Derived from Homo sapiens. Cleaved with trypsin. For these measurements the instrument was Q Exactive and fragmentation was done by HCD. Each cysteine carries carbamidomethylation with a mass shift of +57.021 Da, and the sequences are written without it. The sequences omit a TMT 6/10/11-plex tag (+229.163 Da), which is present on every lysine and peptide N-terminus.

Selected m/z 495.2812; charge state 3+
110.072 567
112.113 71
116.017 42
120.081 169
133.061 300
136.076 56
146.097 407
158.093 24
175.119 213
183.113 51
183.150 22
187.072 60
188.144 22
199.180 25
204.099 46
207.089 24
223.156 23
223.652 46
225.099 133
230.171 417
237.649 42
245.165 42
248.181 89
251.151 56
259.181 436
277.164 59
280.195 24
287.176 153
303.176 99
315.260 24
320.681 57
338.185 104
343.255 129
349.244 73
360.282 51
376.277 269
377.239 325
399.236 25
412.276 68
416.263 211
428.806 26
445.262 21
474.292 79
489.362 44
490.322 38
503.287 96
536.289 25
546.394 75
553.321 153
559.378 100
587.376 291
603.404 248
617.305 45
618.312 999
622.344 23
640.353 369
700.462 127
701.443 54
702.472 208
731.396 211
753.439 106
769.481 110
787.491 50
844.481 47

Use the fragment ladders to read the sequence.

With a charge of 3+, the precursor at m/z 495.2812 amounts to 1482.822 Da as a neutral molecule.

For the y series, read from the C-terminus and start from water plus a proton (19.018):
y1 175.119: +156.101 = R
y2 303.176: +128.057 = Q
y3 416.263: +113.087 = L/I
y4 553.321: +137.058 = H
y5 640.353: +87.032 = S
y6 753.439: +113.086 = L/I
MH+ minus the last y ion: 730.39 = an open gap

The b series is read from the N-terminus and starts from a proton (1.007):
b1 343.255: +342.248 = L/I with the terminal +229.16
b2 503.287: +160.032 = C(+57.02)
b3 618.312: +115.025 = D
b4 731.396: +113.084 = L/I
b5 844.481: +113.085 = L/I

The peptide comes out as LCDLLSHLQR, calculated mass 1482.818 Da. The steps do not tell L from I, so the letters chosen there are not shown by the ladders.

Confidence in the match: very strong
Ions assigned: 175.119 y1, 303.176 y2, 416.263 y3, 553.321 y4, 277.164 y4^2+, 640.353 y5, 320.681 y5^2+, 753.439 y6, 343.255 b1, 503.287 b2, 618.312 b3, 731.396 b4, 844.481 b5, 158.093 y1-17, 399.236 y3-17, 536.289 y4-17, 622.344 y5-18, 315.260 a1, 338.185 int. LSH, 110.072 H immonium, 230.171 whole tag